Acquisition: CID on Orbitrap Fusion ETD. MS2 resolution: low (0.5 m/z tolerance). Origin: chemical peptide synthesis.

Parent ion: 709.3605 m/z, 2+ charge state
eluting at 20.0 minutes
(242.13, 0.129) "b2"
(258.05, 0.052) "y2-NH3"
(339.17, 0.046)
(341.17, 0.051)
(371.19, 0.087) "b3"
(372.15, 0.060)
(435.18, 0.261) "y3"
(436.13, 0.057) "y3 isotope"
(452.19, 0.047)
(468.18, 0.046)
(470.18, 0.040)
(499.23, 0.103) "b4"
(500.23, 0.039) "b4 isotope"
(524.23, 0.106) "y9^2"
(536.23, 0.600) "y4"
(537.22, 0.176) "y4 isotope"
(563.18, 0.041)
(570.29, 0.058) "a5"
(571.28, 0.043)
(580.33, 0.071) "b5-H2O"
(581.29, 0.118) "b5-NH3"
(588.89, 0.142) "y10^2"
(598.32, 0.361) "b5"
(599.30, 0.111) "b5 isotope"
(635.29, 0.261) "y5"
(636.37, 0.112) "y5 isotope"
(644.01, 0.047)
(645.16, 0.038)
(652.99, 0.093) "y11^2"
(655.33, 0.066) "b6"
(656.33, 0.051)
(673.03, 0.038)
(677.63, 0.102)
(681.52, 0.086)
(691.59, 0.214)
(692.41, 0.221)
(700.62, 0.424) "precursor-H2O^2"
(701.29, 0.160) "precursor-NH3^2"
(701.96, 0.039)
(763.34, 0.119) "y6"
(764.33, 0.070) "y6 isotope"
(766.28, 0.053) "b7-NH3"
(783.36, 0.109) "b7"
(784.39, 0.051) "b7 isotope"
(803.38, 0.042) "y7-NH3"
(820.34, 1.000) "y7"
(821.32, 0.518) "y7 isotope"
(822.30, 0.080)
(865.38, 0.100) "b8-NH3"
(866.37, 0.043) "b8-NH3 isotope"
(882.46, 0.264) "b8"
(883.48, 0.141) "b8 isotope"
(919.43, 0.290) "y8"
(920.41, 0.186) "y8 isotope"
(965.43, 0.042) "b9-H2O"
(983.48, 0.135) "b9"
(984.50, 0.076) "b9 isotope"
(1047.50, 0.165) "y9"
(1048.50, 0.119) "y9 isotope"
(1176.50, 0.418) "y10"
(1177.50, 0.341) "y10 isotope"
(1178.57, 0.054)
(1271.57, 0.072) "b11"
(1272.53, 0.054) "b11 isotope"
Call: LQEQVGQVTC[Carbamidomethyl]QK
Probability correct: 0.99
PTMs: carbamidomethylation on C10
Theoretical neutral mass: 1416.7031 Da
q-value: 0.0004
Observed mass: 1416.706 Da
Peptide ends: one end was not made by the enzyme